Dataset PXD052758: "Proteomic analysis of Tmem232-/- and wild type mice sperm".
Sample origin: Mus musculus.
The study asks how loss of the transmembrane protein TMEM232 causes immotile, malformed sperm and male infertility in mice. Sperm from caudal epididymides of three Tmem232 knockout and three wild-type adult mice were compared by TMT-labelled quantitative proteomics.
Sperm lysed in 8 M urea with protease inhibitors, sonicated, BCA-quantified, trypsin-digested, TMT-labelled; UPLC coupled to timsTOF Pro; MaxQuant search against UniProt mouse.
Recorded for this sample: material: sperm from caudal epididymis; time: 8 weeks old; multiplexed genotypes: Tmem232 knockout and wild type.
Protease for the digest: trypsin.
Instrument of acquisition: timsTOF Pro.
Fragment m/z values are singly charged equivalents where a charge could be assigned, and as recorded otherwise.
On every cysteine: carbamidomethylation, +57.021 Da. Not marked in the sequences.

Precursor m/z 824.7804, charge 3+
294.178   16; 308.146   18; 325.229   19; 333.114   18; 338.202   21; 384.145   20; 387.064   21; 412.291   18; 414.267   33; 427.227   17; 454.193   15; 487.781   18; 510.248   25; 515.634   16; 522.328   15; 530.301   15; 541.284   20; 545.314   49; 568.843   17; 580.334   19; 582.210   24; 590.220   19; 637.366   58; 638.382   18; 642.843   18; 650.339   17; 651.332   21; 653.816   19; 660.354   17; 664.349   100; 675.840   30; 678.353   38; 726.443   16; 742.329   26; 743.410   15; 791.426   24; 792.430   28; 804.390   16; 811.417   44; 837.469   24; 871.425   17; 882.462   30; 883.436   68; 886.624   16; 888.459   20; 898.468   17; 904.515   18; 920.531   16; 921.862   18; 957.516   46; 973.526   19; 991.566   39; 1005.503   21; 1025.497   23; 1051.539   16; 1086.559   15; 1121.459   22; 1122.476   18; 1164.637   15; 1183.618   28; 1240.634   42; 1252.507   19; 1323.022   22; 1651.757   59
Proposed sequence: GPAIGGALPGISIQGPEGNLQMPGIK, probability 90%
Modified residues: none | Chemical formula: C109H182N30O33S | Precursor error: -0.5 ppm | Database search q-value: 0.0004 | Observed mass: 2471.319 Da
Assignments:
414.267 → y4
545.314 → y5
957.516 → y9
1086.559 → y10
1183.618 → y11
1240.634 → y12
637.366 → b8
791.426 → b10
904.515 → b11
991.566 → b12
675.840 → y13-18^2+